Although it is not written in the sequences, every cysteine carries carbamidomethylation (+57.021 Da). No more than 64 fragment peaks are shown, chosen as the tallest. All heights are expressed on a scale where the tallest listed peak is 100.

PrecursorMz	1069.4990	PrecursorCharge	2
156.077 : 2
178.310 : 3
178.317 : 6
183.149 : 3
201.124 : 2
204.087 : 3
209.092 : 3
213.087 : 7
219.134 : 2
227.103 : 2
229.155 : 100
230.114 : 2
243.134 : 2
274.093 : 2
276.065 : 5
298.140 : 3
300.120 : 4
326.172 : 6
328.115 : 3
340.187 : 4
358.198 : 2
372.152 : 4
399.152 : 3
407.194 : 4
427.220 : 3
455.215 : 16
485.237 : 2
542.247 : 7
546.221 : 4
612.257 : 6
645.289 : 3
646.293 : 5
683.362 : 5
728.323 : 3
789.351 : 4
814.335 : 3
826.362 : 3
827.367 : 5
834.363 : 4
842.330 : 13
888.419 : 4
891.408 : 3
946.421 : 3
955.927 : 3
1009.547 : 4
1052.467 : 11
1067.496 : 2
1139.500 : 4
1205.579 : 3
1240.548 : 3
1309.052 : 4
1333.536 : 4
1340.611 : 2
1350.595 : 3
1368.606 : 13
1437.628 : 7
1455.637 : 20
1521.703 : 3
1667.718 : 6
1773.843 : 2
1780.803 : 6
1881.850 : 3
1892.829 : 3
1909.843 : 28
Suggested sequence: DCLGCVHPISTQSPDLEPI (confidence 0.99)
Modified residues: only the fixed ones
Theoretical neutral mass: 2136.9820 Da
Backbone bonds with an ion: 10 of 18
From protein: Kininogen-1 (KNG1, P01042)
Location: 141-159
Species: Homo sapiens
Cleavage: one end was not made by the enzyme
Residues whose order the peaks leave open: D1-C2, L3-H7, P8-I9, P14-D15, P18-I19
Marked peaks:
156.077 : 2 (?)
178.310 : 3 (?)
178.317 : 6 (?)
183.149 : 3 (?)
201.124 : 2 (IS internal)
204.087 : 3 (?)
209.092 : 3 (EP-18 internal)
213.087 : 7 (PD internal)
219.134 : 2 (?)
227.103 : 2 (EP internal)
229.155 : 100 (y2)
230.114 : 2 (TQ internal)
243.134 : 2 (LE internal)
274.093 : 2 (?)
276.065 : 5 (b2)
298.140 : 3 (?)
300.120 : 4 (SPD internal)
326.172 : 6 (PDL internal)
328.115 : 3 (?)
340.187 : 4 (y3-18)
358.198 : 2 (y3)
372.152 : 4 (?)
399.152 : 3 (?)
407.194 : 4 (?)
427.220 : 3 (?)
455.215 : 16 (PDLE internal)
485.237 : 2 (?)
542.247 : 7 (?)
546.221 : 4 (?)
612.257 : 6 (?)
645.289 : 3 (?)
646.293 : 5 (?)
683.362 : 5 (y6)
728.323 : 3 (b13^2+)
789.351 : 4 (?)
814.335 : 3 (a7)
826.362 : 3 (?)
827.367 : 5 (?)
834.363 : 4 (b15^2+)
842.330 : 13 (b7)
888.419 : 4 (?)
891.408 : 3 (?)
946.421 : 3 (b17-18^2+)
955.927 : 3 (?)
1009.547 : 4 (?)
1052.467 : 11 (b9)
1067.496 : 2 (?)
1139.500 : 4 (b10)
1205.579 : 3 (?)
1240.548 : 3 (b11)
1309.052 : 4 (?)
1333.536 : 4 (?)
1340.611 : 2 (a12)
1350.595 : 3 (b12-18)
1368.606 : 13 (b12)
1437.628 : 7 (b13-18)
1455.637 : 20 (b13)
1521.703 : 3 (?)
1667.718 : 6 (b15)
1773.843 : 2 (?)
1780.803 : 6 (b16)
1881.850 : 3 (a17)
1892.829 : 3 (b17-17)
1909.843 : 28 (b17)

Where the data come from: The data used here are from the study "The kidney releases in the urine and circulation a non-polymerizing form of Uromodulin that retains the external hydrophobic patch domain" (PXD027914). The origin of the sample is Homo sapiens. Experimental condition: method: Orbitrap Fusion Lumos, chymotrypsin digest, EThcD. Digested with chymotrypsin. The fragments were produced by HCD.